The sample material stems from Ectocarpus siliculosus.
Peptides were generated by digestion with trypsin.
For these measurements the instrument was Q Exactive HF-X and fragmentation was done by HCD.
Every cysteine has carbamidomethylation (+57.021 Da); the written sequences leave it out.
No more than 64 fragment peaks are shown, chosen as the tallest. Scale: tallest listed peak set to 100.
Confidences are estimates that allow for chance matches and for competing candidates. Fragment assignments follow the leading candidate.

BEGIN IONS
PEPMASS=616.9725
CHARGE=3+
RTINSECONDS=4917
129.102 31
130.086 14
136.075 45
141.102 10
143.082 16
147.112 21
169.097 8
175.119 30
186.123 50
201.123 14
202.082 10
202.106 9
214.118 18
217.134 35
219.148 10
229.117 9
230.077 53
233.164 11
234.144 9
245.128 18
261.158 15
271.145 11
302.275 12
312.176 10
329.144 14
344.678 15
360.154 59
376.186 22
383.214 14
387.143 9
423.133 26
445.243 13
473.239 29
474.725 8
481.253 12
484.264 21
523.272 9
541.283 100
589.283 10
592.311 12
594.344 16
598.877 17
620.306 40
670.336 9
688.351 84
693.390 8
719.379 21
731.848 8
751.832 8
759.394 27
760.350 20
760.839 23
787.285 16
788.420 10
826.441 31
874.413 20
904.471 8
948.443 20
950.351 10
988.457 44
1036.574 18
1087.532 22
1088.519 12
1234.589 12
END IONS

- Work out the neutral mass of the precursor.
  The neutral mass is 1847.896 Da, from (m/z − 1.00728) × 3.

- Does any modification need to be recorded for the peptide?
  None to report.

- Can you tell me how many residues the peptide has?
  17 amino acid residues.

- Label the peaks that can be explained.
  y1 (175.119) | y2 (312.176) | y3 (383.214) | y4 (484.264) | y5 (541.283) | y5 2+ (271.145) | y6 (688.351) | y6 2+ (344.678) | y7 (759.394) | y8 (874.413) | y9 (988.457) | y10 (1087.532) | y11 (1234.589) | y13 2+ (731.848) | b2 (143.082) | y5-H2O (523.272) | y6-H2O (670.336) | VND internal (329.144) | PFD internal (360.154) | FDL internal (376.186) | PFDL internal (473.239) | PFDLF internal (620.306) | PFDLFV internal (719.379)

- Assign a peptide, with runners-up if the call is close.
  - AAPFDLFVNDAFGTAHR [near certain]

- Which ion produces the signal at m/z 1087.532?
  m/z 1087.532 is assigned as y10, that is, the last 10 residues (VNDAFGTAHR), charge 1+.

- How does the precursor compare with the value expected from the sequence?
  Theoretical m/z = 616.9724, thus error = +0.1 ppm.

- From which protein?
  Phosphoglycerate kinase (Esi_0151_0005, D8LFP9), residues 182 to 198.